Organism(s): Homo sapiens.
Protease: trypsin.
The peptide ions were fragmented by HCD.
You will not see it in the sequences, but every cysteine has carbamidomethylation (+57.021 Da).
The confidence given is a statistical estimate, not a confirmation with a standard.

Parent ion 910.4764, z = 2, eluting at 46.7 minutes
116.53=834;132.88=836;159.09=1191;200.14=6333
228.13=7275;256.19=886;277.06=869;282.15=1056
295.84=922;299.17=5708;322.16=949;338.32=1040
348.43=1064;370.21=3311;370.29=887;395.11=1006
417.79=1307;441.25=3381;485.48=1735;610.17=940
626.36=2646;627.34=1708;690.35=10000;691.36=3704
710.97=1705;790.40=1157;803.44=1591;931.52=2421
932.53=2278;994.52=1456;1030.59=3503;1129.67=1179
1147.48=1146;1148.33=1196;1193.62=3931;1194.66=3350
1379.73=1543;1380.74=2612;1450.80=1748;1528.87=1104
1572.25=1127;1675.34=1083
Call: NLAAAWYVQIPGM[+15.9949]EIK, 0.99
Modifications: oxidation on M13
Calculated monoisotopic mass: 1818.9338 Da
Share of listed intensity explained: 48%
Bond coverage: 8 of 15
Protein: Intermembrane lipid transfer protein VPS13C (VPS13C, Q709C8)
Protein positions: 1845-1860
Protein's organism: Homo sapiens
Observed mass: 1818.938 Da
Residues the ladder does not order: N1-L2, V8-Q9, P11-K16
Ion assignments:
159.09 → imm(W)
200.14 → a2
228.13 → b2
282.15 → b3-NH3
299.17 → b3
370.21 → b4
441.25 → b5
690.35 → y6
790.40 → b7
803.44 → y7
1193.62 → y10